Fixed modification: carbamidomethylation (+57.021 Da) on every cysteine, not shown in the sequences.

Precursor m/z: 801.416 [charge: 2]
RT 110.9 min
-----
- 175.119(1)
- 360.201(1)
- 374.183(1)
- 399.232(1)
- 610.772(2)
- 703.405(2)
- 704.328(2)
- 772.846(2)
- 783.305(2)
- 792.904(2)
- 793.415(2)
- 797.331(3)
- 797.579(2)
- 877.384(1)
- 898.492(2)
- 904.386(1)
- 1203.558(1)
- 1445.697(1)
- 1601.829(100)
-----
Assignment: RLESIGLENTEANR
How sure: good, 90%
Modified residues: none
Chemical formula: C65H112N22O25
Bond coverage: 5 of 13
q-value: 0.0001
Order not shown by the fragments: L2-E3, S4-E8, N9-E11, A12-N13
Peaks accounted for:
y1: 175.119
y3: 360.201
b3: 399.232
y6: 704.328
parent-17^2: 792.904
b8: 898.492
y13: 1445.697

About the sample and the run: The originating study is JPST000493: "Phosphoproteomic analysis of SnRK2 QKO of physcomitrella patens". The study looks for phosphoproteins that act downstream of SnRK2 protein kinases in abscisic acid (ABA) signalling in the moss Physcomitrella patens. Phosphoproteomes of a SnRK2 quadruple knockout mutant were measured by label-free LC-MS/MS, presumably alongside wild type. Experimental condition: organism: Physcomitrella patens. Proteins were cut into peptides with trypsin. The instrument used was TripleTOF 5600.